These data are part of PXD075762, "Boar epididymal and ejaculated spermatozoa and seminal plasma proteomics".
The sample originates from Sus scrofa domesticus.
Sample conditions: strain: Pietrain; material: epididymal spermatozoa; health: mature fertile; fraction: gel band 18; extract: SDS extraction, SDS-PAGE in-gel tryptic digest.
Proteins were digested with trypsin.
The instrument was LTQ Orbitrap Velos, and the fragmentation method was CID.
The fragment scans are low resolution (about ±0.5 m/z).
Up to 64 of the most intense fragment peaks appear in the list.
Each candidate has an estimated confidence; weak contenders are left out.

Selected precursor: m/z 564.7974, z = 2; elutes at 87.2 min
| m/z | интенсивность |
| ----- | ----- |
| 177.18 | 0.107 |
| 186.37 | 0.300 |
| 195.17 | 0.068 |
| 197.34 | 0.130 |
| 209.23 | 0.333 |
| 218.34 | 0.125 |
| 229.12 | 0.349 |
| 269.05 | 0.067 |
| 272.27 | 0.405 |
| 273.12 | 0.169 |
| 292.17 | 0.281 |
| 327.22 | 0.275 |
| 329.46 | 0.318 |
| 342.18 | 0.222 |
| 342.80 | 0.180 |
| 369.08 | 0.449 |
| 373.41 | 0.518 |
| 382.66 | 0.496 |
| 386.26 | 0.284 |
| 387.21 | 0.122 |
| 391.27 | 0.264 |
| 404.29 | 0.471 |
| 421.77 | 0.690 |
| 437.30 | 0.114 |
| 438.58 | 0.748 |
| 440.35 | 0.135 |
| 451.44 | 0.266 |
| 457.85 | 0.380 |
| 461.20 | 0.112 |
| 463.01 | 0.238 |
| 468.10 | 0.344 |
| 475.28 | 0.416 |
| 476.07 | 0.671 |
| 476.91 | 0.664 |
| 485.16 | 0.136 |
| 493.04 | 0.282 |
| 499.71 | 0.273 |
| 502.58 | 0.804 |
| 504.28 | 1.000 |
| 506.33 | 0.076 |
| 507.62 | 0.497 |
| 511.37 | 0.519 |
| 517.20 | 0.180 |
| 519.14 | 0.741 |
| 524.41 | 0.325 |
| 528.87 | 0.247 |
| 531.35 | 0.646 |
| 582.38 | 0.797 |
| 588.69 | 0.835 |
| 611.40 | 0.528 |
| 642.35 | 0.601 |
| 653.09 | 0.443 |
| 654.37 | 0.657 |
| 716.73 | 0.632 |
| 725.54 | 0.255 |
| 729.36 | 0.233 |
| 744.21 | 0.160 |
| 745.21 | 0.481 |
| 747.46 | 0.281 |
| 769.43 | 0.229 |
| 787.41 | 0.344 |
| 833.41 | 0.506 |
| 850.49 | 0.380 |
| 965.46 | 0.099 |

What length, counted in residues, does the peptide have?
11 residues.

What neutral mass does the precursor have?
From (m/z − 1.00728) × 2 we get 1127.580 Da.

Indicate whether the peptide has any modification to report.
Nope.

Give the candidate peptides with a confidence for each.
DLIAQLAADAQ, probability 0.99

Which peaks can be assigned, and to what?
y2 (218.34), b2 (229.12), b3 (342.18), y4-H2O (386.26), y4 (404.29), y5 (475.28), b6 (654.37), y7 (716.73), b7 (725.54), y8-H2O (769.43), y8 (787.41), b10-NH3 (965.46)

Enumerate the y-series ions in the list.
y2, y4, y5, y7 and y8.

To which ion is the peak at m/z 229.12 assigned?
m/z: 229.12 | Ion: b2 | Description: the first 2 residues (DL), charge 1+